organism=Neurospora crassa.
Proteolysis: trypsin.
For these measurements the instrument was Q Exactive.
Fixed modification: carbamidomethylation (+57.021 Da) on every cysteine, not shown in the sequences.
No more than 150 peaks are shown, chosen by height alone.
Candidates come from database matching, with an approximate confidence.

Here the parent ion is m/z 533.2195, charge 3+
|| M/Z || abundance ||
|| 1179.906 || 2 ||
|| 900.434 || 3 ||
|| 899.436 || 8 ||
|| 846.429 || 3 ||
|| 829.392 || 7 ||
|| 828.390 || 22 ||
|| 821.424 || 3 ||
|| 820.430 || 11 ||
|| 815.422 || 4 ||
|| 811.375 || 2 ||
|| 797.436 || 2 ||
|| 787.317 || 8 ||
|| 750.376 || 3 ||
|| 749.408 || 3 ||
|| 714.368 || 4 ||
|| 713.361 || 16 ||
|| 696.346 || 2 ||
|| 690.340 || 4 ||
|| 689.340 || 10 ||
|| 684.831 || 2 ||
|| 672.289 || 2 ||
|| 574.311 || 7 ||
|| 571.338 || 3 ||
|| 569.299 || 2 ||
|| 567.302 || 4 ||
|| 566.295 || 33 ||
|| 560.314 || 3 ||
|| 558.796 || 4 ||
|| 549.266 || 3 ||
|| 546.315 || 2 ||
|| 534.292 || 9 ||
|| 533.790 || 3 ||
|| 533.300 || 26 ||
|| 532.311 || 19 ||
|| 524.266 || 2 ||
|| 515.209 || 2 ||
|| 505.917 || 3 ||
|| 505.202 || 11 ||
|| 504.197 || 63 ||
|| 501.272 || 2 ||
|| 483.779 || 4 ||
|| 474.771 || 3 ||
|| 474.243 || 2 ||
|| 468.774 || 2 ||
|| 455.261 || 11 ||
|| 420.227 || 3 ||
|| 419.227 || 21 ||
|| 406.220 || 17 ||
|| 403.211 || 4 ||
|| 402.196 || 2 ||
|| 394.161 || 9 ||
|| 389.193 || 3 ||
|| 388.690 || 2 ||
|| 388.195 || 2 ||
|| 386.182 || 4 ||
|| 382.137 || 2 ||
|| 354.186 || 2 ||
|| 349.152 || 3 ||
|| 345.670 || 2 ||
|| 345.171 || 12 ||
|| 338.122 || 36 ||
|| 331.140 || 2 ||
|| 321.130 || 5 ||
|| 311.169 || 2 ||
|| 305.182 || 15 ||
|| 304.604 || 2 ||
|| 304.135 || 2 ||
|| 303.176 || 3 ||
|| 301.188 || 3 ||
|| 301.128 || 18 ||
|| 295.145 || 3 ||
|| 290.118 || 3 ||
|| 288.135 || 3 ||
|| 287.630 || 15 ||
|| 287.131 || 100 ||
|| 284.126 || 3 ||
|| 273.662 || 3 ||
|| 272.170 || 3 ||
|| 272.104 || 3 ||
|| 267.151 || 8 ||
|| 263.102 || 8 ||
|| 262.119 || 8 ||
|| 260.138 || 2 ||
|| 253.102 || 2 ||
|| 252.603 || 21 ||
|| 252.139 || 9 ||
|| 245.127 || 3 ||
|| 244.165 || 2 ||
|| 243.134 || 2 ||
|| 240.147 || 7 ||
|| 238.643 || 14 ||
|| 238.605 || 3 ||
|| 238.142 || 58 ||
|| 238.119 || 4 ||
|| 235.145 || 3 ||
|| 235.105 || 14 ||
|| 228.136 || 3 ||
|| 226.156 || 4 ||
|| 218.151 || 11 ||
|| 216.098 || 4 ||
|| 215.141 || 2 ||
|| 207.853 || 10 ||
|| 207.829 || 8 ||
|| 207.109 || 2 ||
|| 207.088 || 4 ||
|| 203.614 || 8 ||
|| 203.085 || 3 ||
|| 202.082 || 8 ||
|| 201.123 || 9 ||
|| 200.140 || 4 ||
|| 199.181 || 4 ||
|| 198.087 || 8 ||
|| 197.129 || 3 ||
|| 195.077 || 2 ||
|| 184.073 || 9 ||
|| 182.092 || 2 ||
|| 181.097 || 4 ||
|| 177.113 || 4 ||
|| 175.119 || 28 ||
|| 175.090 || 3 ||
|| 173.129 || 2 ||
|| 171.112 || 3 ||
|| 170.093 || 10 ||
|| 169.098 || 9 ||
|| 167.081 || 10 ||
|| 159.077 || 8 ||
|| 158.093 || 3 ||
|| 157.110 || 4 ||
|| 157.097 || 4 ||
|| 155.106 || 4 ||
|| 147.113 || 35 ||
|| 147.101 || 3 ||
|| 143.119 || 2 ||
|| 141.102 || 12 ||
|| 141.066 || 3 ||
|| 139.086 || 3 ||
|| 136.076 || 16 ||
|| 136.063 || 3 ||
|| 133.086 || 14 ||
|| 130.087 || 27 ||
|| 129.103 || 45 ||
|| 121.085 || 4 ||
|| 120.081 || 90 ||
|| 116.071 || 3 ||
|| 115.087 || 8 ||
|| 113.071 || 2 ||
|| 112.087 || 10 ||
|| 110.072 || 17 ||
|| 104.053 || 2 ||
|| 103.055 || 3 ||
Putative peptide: RT[Phospho]PS[Phospho]PADFFNSAK
Confidence in the match: 99%
Runners-up: none
Modifications: phosphorylation on T2 and phosphorylation on S4
Cleavages seen: 9 of 12
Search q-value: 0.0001
Source protein: Peroxin 22-like protein (NCU03549, Q1K4L9)
Precursor neutral mass: 1596.637 Da
Explained peaks: 112.087 Imm-R-NH3, 120.081 Imm-F, 121.085 Imm-F+i, 129.103 y1-H2O, 130.087 y1-NH3, 141.066 internal SA-H2O, 141.102 internal PA-CO, 147.113 y1, 159.077 internal SA, 169.098 internal PA, 184.073 internal NS-H2O, 200.140 y2-H2O, 201.123 y2-NH3, 202.082 internal NS, 218.151 y2, 240.147 b2-H3PO4, 252.603 b4-H3PO4^2, 253.102 b4-H3PO4^2+i, 262.119 internal FN, 263.102 internal DF, 267.151 internal FF-CO, 284.126 internal PAD, 295.145 internal FF, 301.128 b5-H3PO4^2, 305.182 y3, 331.140 internal FNS-H2O, 338.122 b2, 349.152 internal FNS, 394.161 b7-H3PO4^2, 402.196 y4-NH3, 419.227 y4, 420.227 y4+i, 504.197 b4-H3PO4, 505.202 b4-H3PO4+i, 549.266 y5-NH3, 566.295 y5, 567.302 y5+i, 672.289 b6-H3PO4, 696.346 y6-NH3, 713.361 y6, 714.368 y6+i, 787.317 b7-H3PO4, 811.375 y7-NH3, 828.390 y7, 829.392 y7+i, 899.436 y8, 900.434 y8+i